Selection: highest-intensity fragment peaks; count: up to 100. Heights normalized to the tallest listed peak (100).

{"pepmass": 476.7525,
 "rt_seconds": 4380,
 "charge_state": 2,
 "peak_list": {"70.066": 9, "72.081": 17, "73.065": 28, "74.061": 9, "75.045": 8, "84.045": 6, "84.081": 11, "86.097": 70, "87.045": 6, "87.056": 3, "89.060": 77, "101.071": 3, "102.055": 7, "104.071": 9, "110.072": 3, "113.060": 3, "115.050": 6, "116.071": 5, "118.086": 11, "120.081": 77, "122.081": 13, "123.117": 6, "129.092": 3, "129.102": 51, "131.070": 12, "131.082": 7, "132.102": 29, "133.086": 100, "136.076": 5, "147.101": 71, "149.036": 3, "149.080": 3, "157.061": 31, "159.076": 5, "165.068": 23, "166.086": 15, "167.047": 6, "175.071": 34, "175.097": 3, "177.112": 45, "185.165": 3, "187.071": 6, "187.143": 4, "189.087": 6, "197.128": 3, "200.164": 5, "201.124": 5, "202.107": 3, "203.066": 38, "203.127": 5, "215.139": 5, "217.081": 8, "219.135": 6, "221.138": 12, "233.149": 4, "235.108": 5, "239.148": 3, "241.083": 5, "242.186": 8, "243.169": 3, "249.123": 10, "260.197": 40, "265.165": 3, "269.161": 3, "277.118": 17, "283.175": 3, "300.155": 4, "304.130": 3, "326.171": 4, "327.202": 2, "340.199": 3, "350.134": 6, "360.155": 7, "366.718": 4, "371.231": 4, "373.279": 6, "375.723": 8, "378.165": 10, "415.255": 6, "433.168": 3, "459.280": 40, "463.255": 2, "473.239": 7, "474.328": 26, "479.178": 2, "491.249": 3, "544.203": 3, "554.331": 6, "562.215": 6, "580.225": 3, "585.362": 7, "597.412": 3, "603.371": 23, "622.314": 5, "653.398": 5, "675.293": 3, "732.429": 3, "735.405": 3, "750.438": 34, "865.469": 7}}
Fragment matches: 74.061 = imm. T, 84.045 = imm. E-H2O, 84.081 = imm. K-NH3, 86.097 = imm. L/I, 102.055 = imm. E, 120.081 = imm. F, 132.102 = y1, 175.071 = a2, 203.066 = b2, 242.186 = y2-H2O, 243.169 = y2-NH3, 260.197 = y2, 350.134 = b3, 360.155 = internal FET-H2O, 366.718 = y6-H2O²⁺, 373.279 = y3, 375.723 = y6²⁺, 378.165 = internal FET, 474.328 = y4, 479.178 = b4, 491.249 = internal FETI, 562.215 = b5-H2O, 580.225 = b5, 585.362 = y5-H2O, 603.371 = y5, 675.293 = b6-H2O, 732.429 = y6-H2O, 750.438 = y6, 865.469 = y7
Candidates, best first:
1) SDFETIKL, probability 99%
PTMs: none
Chemical formula: C43H69N9O15
Calculated mass: 951.4913 Da
Matched intensity: 38%
Backbone bonds with an ion: 7 of 7
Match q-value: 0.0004
Neutral mass: 951.490 Da
Residues the ladder does not order: none
Apparently also in the isolation window: GEIVTIAHL (2+), giving 187.071 = b2, 269.161 = y2, 300.155 = b3, 340.199 = y3, 554.331 = y5, 653.398 = y6

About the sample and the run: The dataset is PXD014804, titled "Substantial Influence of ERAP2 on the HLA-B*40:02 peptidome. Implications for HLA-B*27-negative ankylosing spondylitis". Species of origin: Homo sapiens. Conditions of this sample: strain: HMy2.C1R transfected with HLA-B*40:02; material: B lymphoblastoid cells; extract: HLA class I-bound peptides (W6/32 immunoaffinity, acid elution). A protease was not used on the sample before the peptides were measured. Run on Q Exactive, fragmented with HCD.